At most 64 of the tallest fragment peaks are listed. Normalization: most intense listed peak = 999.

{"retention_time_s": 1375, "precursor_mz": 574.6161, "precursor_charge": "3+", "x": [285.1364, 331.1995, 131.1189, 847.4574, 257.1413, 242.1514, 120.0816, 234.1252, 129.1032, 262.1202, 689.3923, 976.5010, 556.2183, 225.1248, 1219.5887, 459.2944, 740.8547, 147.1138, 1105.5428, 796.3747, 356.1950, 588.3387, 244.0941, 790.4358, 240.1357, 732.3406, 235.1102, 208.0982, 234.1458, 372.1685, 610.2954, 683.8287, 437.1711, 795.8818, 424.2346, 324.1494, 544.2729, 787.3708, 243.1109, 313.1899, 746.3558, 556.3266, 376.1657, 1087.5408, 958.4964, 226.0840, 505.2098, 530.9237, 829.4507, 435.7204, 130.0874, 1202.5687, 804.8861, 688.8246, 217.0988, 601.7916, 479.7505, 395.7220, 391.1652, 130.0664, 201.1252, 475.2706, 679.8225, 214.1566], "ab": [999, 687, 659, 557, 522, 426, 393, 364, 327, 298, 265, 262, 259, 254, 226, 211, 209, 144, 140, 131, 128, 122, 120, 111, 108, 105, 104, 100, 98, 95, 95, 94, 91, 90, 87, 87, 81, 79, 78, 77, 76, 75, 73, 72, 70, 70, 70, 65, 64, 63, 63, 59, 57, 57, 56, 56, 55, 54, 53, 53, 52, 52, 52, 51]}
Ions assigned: y1 (147.1138); y2 (234.1458); y3 (331.1995); y4 (459.2944); y5 (588.3387); y6 (689.3923); y7 (790.4358); y7++ (395.7220); y8 (847.4574); y8++ (424.2346); y9 (976.5010); y10 (1105.5428); y11 (1219.5887); y11++ (610.2954); y12++ (683.8287); y13++ (740.8547); y14++ (804.8861); b2 (242.1514); b3 (356.1950); b6 (746.3558); y1-H2O (129.1032); y1-NH3 (130.0874); y3-H2O (313.1899); y8-H2O (829.4507); y9-H2O (958.4964); y9-H2O++ (479.7505); y10-H2O (1087.5408); y10-H2O++ (544.2729); y11-NH3 (1202.5687); y13-NH3++ (732.3406); y14-H2O++ (795.8818); y14-NH3++ (796.3747); b2-NH3 (225.1248); a2 (214.1566); internal NE-H2O (226.0840); internal NF-CO (234.1252); internal QN (243.1109); internal NE (244.0941); internal NF (262.1202); internal NFN (376.1657); internal FNE (391.1652); internal NFNE (505.2098); F immonium (120.0816)
ID: LQNFNEEGTTEKPSK
How sure: 99%
Close rivals: none close
PTMs: none | Elemental formula: C73H116N20O28 | Calculated mass: 1720.8268 Da | Error: -0.2 ppm | Intensity explained: 66% | Bonds covered: 14 of 14 | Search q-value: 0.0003 | Cleavage: one end was not made by the enzyme | Residues the ladder does not order: none

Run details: The proteins had been digested by trypsin. Run on Orbitrap Exploris 480, fragmented with HCD.